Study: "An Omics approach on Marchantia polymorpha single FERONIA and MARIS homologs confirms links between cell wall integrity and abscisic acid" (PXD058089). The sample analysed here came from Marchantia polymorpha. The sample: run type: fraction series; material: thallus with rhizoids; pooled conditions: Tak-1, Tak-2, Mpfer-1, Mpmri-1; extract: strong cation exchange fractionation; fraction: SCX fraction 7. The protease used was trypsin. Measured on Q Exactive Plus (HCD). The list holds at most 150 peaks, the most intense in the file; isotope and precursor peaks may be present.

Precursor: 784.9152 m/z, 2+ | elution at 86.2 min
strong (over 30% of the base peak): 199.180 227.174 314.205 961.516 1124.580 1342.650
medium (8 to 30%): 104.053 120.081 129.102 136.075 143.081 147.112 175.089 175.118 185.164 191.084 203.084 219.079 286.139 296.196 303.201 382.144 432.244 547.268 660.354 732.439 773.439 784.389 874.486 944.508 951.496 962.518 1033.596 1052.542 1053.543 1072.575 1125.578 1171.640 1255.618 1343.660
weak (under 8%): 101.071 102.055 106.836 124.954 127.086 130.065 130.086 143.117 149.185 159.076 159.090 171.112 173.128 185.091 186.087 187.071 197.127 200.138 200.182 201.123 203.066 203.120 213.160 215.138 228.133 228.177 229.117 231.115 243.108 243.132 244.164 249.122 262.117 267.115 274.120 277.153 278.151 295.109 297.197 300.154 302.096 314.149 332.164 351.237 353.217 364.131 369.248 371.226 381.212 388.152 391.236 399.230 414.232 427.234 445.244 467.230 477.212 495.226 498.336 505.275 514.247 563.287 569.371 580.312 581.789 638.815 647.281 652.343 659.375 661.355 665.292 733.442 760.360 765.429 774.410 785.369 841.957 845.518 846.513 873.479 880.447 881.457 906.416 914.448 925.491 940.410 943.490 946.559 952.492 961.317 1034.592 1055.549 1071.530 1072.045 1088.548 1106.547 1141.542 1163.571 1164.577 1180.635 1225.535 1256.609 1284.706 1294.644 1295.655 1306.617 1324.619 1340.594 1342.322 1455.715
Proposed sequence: LLSMYSTILDEGVK, probability 0.99
Modifications: none
Formula: C70H117N15O23S
Calculated mass: 1567.8167 Da
Precursor mass error: -0.6 ppm
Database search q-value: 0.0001
Order taken from the database: G12-V13
Interpreted peaks:
ion	m/z
y1	147.112
y3	303.201
y4	432.244
y5	547.268
y6	660.354
y7	773.439
y8	874.486
y9	961.516
y10	1124.580
y11	1255.618
y12	1342.650
b2	227.174
b3	314.205
b4	445.244
y1-H2O	129.102
y1-NH3	130.086
y4-H2O	414.232
b3-H2O	296.196
b4-H2O	427.234
a2	199.180
internal EG-CO	159.076
internal LS-CO	173.128
internal EG	187.071
internal SM-CO	191.084
internal TI-H2O	197.127
internal LS	201.123
internal TI	215.138
internal SM	219.079
internal LD	229.117
internal MY-CO	267.115
internal EGV	286.139
internal MY	295.109
internal DEG	302.096
internal LSM	332.164
internal SMY-H2O	364.131
internal SMY	382.144
internal LSMY	495.226
E immonium	102.055
M immonium	104.053
Y immonium	136.075
a2 13C	200.182
b2 13C	228.177
b3-H2O 13C	297.197
y6 13C	661.355
y9 13C	962.518
y10 13C	1125.578
y12 13C	1343.660
Probable second peptide in the scan: AMANQTADLFNLMK, 2+, precursor 784.38. Ions: b2 203.084, b3 274.120, y2 278.151, y3 391.236, y4 505.275, y5 652.343, y6 765.429, y8 951.496, y9 1052.542, y11 1294.644